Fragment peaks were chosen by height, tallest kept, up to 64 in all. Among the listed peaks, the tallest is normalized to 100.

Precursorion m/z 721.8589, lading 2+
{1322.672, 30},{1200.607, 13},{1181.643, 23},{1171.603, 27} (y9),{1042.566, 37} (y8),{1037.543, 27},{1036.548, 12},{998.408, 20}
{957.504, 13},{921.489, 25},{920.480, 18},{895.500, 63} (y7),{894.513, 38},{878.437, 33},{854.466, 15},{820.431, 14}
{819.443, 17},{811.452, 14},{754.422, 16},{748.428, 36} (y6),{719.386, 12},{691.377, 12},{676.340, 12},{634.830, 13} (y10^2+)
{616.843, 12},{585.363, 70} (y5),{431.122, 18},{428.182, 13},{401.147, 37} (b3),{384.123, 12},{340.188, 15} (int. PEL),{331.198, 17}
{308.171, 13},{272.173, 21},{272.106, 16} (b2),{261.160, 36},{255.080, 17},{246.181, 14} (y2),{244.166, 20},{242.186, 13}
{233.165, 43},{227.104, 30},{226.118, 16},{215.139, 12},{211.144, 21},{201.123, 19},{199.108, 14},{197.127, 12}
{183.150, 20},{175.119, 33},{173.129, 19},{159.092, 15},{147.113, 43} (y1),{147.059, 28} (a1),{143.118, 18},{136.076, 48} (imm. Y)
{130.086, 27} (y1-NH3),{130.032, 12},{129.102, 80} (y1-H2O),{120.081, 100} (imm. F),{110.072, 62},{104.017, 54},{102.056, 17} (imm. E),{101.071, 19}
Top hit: C[Propionamide]PEFFYPELVK 0.99
Mods: propionamide on C1
Calculated mass: 1441.6952 Da
Precursor error: +5.6 ppm
Matched intensity: 41%
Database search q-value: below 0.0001
Observed mass: 1441.703 Da

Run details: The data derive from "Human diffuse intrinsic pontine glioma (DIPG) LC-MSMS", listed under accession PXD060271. The sample comes from Homo sapiens. The proteins had been digested by trypsin. Instrument used: Q Exactive HF. Fragmentation used: HCD.